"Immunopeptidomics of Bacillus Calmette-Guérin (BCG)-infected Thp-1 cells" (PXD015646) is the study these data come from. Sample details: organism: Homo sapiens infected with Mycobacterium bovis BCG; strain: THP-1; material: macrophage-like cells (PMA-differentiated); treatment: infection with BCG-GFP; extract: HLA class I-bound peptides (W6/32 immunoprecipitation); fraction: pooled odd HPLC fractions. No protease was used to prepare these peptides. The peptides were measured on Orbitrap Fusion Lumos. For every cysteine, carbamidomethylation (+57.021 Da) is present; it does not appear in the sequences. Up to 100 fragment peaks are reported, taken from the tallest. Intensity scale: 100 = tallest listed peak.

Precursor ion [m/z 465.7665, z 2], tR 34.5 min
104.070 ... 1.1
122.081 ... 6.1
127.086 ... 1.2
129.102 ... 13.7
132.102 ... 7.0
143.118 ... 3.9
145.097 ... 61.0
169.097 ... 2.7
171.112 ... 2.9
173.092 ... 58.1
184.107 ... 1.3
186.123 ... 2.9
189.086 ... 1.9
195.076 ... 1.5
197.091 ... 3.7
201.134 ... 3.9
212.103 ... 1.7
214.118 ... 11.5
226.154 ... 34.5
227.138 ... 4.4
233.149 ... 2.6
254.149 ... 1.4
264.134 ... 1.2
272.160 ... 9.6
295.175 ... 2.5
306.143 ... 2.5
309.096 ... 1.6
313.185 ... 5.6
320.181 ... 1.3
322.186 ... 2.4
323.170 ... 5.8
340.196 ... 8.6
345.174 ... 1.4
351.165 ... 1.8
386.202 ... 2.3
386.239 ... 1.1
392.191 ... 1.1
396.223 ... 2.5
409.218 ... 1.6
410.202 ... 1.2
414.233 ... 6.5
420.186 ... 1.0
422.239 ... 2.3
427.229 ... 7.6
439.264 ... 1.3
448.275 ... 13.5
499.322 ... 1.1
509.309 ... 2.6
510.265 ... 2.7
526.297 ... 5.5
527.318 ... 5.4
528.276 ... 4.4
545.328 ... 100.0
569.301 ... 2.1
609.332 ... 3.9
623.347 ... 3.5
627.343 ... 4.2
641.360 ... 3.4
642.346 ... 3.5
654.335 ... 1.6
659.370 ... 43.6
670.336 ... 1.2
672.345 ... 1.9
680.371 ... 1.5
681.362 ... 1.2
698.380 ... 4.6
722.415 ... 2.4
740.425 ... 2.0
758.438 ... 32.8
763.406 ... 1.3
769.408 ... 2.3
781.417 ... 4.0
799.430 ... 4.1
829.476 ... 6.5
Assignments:
132.102,y1
143.118,int. AV-28
145.097,a2
171.112,int. AV
173.092,b2
184.107,int. NP-28
186.123,int. VN-28
189.086,int. ST
212.103,int. NP
214.118,int. VN
226.154,int. PK
233.149,y2
254.149,b3-18
272.160,b3
295.175,int. PKS-18
313.185,int. PKS
320.181,y3
340.196,int. NPK
386.202,b4
414.233,int. PKST
427.229,int. NPKS
439.264,int. VNPK
448.275,y4
527.318,y5-18
545.328,y5
641.360,y6-18
642.346,y6-17
659.370,y6
680.371,b7-18
698.380,b7
740.425,y7-18
758.438,y7
781.417,b8-18
799.430,b8
829.476,y8
ID: TAVNPKSTL
Chance of being right: 99%
Elemental formula: C40H71N11O14; Calculated monoisotopic mass: 929.5182 Da; Precursor error: +0.3 ppm; Share of listed intensity explained: 81%; Cleavages seen: 8 of 8; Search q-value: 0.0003; Protein match: NHS-like protein 2 (NHSL2, Q5HYW2); Location: 272-280